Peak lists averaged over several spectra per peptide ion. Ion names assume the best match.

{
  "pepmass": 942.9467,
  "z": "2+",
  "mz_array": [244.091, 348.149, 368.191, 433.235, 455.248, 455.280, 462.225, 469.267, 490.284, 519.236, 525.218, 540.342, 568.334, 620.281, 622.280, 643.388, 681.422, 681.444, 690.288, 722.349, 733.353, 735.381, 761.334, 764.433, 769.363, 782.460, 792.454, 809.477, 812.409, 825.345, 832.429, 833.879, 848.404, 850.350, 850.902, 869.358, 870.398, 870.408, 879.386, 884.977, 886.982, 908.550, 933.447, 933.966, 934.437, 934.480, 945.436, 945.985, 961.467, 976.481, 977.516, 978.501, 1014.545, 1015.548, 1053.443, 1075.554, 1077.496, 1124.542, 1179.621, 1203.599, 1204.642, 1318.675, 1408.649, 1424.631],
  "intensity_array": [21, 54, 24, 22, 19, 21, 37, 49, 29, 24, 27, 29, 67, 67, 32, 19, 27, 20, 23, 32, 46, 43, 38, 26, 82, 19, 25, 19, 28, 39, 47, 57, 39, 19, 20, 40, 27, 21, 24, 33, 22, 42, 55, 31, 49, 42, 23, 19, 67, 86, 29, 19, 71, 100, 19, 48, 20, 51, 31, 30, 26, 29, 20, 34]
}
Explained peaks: 519.236 y4; 620.281 y5 +T; 733.353 y6 +L; 832.429 y7 +V; 961.467 y8 +E; 1124.542 y9 +Y; 1424.631 y12 +N(+0.98)NA; 769.363 y13^2 +I; 833.879 y14^2 +E; 348.149 b3 +FAE; 690.288 b6 +IN(+0.98)N; 761.334 b7 +A; 1053.443 b9 +YE; 934.437 p-NH3^2
Peptide call: FAEIN(+0.98)NAYEVLTDQEK 50% or FAEINN(+0.98)AYEVLTDQEK 45%
The peaks do not settle the modification site.

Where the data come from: Biological source: Zea mays. The technique used to fragment the peptides was CID.